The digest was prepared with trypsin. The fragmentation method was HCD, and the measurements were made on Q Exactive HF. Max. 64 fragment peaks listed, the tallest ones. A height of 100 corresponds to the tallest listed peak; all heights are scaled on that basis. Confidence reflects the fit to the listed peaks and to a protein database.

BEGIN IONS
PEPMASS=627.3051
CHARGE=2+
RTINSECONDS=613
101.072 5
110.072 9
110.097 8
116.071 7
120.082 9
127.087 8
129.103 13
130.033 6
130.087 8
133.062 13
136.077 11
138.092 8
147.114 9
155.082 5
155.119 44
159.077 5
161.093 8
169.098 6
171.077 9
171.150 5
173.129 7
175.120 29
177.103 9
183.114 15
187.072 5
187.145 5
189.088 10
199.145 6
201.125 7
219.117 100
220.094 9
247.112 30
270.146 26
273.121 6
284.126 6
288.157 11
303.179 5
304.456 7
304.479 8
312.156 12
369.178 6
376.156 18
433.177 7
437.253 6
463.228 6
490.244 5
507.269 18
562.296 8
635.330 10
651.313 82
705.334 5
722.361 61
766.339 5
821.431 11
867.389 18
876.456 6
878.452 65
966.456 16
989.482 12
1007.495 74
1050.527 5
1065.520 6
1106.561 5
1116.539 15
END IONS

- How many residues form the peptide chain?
  Its length is 11 residues.

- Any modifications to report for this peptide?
  Affirmative: oxidation on M1.

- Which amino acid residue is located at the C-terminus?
  Arginine (R)

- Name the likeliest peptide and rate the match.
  {"M[Oxidation]VEGVSQGFQR": 0.99}

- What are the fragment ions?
  101.072  immonium Q
120.082  immonium F
159.077  int(EG-CO)
175.120  y1
183.114  b2-CH4SO
187.072  int(EG)
219.117  a2
247.112  b2
273.121  int(SQG)
303.179  y2
312.156  b3-CH4SO
369.178  b4-CH4SO
376.156  b3
433.177  b4
490.244  y4-NH3
507.269  y4
635.330  y5
705.334  y6-NH3
722.361  y6
821.431  y7
878.452  y8
989.482  y9-H2O
1007.495  y9
1106.561  y10

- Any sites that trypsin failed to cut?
  None.

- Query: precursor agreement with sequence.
  Calculated m/z: 627.3008; error: +6.9 ppm.

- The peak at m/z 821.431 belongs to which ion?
  m/z: 821.431 | Ion: y7 | Description: the last 7 residues (VSQGFQR), charge 1+

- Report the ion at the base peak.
  m/z 219.117 = a2; the first 2 residues (MV), charge 1+, minus CO.